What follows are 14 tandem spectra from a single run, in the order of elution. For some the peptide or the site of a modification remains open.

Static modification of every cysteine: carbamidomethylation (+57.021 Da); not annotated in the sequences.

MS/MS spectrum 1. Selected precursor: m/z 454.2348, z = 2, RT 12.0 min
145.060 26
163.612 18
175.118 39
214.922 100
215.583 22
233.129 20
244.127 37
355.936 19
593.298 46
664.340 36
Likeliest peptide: SGVAPDHPK
Confidence: 0.90
Species: Mycobacterium tuberculosis; Order taken from the database: S1-G2, P5-K9
What each peak is: {"593.30": "y5+", "244.13": "b3+", "664.34": "y6+", "145.06": "b2+"}

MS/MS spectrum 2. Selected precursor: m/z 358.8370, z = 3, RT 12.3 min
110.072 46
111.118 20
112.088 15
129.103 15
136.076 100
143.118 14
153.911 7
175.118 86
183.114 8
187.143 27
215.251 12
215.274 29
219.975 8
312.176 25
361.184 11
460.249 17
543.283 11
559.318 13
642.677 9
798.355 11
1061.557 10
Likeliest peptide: LYGGDQEHR
Confidence: 0.90
Species: Mycobacterium tuberculosis; Order taken from the database: L1-Y2, G3-E7
What each peak is: {"136.08": "immonium Y", "175.12": "y1+", "110.07": "immonium H", "312.18": "y2+", "112.09": "immonium R-NH3", "798.36": "y7+"}

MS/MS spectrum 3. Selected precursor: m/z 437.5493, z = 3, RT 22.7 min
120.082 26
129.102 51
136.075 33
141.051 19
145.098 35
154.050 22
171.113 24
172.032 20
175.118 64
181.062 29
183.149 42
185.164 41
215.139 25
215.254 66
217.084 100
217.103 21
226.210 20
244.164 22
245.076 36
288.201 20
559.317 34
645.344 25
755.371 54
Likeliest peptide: DETPLSNHELR
Confidence: 0.90
Species: Mycobacterium tuberculosis; Order taken from the database: D1-E2, T3-L5, S6-E9
What each peak is: {"217.08": "a2+", "175.12": "y1+", "755.37": "y6+", "245.08": "b2+", "288.20": "y2+"}

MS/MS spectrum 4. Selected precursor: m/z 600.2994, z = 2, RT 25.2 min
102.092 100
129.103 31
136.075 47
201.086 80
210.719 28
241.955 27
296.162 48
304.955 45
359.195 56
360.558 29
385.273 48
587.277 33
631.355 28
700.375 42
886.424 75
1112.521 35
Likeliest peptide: EAIADLGGNPDK
Confidence: 0.90
Species: Mycobacterium tuberculosis; Order taken from the database: E1-A2, A4-L6, G7-N9, P10-K12
What each peak is: {"201.09": "b2+", "886.42": "y9+", "359.20": "y3+", "296.16": "b3-H2O+", "587.28": "y6+", "129.10": "y1-H2O+"}

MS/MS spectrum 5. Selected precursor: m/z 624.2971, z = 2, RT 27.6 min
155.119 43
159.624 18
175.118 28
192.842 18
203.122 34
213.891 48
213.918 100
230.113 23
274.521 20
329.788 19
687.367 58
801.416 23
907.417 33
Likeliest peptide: VMSENPACIAR
Confidence: 0.90
Species: Mycobacterium tuberculosis; Order taken from the database: V1-E4, P6-A10
What each peak is: {"687.37": "y6+", "203.12": "a2+", "175.12": "y1+", "801.42": "y7+"}

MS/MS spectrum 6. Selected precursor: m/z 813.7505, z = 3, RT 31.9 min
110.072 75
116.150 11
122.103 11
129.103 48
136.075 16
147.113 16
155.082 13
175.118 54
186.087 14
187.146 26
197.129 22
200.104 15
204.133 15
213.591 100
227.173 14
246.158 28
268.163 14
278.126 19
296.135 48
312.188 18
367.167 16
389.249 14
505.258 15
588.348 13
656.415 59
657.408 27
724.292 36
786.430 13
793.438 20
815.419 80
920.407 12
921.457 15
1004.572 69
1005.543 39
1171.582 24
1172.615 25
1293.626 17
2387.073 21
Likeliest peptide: SAHAGNDAPVLLSSDPNHPAVITR
Confidence: 0.90
Species: Mycobacterium tuberculosis; Order taken from the database: S1-H3, G5-A8, P9-V10, L11-D15, P16-H18, P19-V21, I22-T23
What each peak is: {"110.07": "immonium H", "1004.57": "y9+", "656.42": "y6+", "175.12": "y1+", "296.14": "b3+", "724.29": "b8+", "278.13": "b3-H2O+", "367.17": "b4+", "389.25": "y3+", "268.16": "int(APV)", "920.41": "b10+"}

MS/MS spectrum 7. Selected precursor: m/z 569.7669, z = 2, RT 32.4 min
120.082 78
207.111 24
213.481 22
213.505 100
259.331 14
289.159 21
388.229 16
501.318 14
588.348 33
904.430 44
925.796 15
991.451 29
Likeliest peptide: FSGGEVSWNR
Confidence: 0.90
Order taken from the database: G3-W8, N9-R10
What each peak is: {"120.08": "immonium F", "904.43": "y8+", "991.45": "y9+", "207.11": "a2+", "289.16": "y2+"}

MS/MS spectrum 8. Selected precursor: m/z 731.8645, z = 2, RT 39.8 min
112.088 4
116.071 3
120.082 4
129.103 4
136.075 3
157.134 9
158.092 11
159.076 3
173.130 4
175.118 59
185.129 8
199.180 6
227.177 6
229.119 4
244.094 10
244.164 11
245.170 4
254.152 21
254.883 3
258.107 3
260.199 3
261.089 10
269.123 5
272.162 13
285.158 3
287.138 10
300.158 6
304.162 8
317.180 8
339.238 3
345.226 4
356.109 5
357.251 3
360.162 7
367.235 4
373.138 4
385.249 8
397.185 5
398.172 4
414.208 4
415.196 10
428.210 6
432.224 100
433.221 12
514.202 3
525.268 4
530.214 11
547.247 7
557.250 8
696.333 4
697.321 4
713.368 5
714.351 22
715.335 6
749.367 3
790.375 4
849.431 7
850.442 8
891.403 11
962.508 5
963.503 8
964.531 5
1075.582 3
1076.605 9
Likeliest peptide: MEVLVTGGDTDLGR
Confidence: 0.90
Species: Mycobacterium tuberculosis; Order taken from the database: M1-E2, L4-V5, G7-D11, L12-G13
What each peak is: {"175.12": "y1+", "158.09": "y1-NH3+", "891.40": "y9+", "261.09": "b2+", "360.16": "b3+", "715.34": "y7-H2O+", "112.09": "immonium R-NH3", "790.38": "y8+", "345.23": "y3+"}

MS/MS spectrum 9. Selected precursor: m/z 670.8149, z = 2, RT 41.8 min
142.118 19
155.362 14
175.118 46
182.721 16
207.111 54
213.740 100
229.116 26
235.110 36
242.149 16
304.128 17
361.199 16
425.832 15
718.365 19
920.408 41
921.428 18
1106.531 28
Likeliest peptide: AYSVSDTANAWR
Confidence: 0.90
Species: Mycobacterium tuberculosis; Order taken from the database: A1-Y2, S3-V4, S5-D6, T7-A10
What each peak is: {"207.11": "a2+", "175.12": "y1+", "920.41": "y8+", "235.11": "b2+", "1106.53": "y10+", "718.37": "y6+", "304.13": "b3-H2O+", "361.20": "y2+"}

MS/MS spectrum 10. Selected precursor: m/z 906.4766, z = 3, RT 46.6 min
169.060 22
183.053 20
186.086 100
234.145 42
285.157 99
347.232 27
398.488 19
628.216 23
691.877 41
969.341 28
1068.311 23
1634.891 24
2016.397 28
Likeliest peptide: GQVVTKPGTTTPHTEFEGQVYILSK
Confidence: 0.60
What each peak is: {"186.09": "b2+", "285.16": "b3+", "234.15": "y2+", "347.23": "y3+", "169.06": "b2-NH3+"}

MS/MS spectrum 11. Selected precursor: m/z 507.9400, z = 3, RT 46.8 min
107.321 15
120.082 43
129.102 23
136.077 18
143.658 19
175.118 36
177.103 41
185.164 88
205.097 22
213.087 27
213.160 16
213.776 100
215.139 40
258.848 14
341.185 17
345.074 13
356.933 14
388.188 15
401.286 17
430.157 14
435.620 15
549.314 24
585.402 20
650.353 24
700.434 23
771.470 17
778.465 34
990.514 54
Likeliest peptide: IVGFDPDKTFQVR
Confidence: 0.90
Species: Mycobacterium tuberculosis; Order taken from the database: I1-V2, G3-D7, F10-V12
What each peak is: {"185.16": "a2+", "120.08": "immonium F", "175.12": "y1+", "778.47": "y6+", "549.31": "y4+", "650.35": "y5+", "341.19": "int(PDK)", "213.16": "b2+"}

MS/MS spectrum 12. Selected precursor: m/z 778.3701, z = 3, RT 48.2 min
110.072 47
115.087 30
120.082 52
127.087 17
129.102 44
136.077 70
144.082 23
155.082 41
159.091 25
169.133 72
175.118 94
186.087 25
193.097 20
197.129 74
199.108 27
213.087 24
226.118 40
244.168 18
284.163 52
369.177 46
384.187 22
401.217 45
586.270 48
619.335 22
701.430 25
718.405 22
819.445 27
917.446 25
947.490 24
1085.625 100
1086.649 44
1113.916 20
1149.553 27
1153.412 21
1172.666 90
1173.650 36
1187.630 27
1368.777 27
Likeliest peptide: HGPFFPQCGGVSDQTVTELTR
Confidence: 0.90
Species: Mycobacterium tuberculosis; Order taken from the database: H1-F5, P6-V11, S12-D13, T17-T20
What each peak is: {"175.12": "y1+", "120.08": "immonium F", "586.27": "b5+", "110.07": "immonium H", "401.22": "y7-H2O++", "819.45": "y7+", "1149.55": "y10+", "947.49": "y8+", "619.34": "y5+", "718.41": "y6+"}

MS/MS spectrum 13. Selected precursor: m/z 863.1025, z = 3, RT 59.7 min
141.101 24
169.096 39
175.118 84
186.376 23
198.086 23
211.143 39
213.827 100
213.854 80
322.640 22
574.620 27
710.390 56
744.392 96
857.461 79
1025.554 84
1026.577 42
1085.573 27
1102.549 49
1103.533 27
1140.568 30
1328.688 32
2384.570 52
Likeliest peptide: REPDVLFVESSSTDPAIAEQIQR
Confidence: 0.90
Species: Mycobacterium tuberculosis; Order taken from the database: R1-L6, V8-E9, S12-D14, P15-I17, A18-Q22
What each peak is: {"744.39": "y6+", "1025.55": "y9+", "175.12": "y1+", "857.46": "b7+", "710.39": "b6+", "1328.69": "y12+", "1085.57": "b9+"}

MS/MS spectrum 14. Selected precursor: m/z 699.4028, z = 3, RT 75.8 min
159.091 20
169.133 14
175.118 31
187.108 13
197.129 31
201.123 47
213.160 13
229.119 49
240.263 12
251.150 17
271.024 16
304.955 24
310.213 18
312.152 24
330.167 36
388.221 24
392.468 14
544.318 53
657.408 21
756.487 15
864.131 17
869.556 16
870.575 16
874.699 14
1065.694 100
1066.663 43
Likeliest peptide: VETLGTSTEIPVLVLPSGKR
Confidence: 0.90
Species: Mycobacterium tuberculosis; Order taken from the database: V1-E2, L4-I10, P11-V12, P16-K19
What each peak is: {"1065.69": "y10+", "544.32": "y5+", "229.12": "b2+", "201.12": "a2+", "330.17": "b3+", "175.12": "y1+", "197.13": "int(PV)", "312.15": "b3-H2O+", "657.41": "y6+", "310.21": "int(IPV)", "869.56": "y8+", "756.49": "y7+", "169.13": "int(PV-CO)", "213.16": "int(VL)"}

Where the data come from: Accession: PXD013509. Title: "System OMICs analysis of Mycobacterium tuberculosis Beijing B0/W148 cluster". The sample was sourced from Mycobacterium tuberculosis. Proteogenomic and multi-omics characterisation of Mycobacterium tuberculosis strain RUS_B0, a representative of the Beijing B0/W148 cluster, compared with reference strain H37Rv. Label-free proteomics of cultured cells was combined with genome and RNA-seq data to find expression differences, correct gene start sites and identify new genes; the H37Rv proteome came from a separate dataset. The sample: material: cells; medium: Middlebrook 7H9 with OADC; extract: whole-cell lysate, in-gel trypsin digest. Digestion of the proteins employed trypsin. Which instrument? Q Exactive.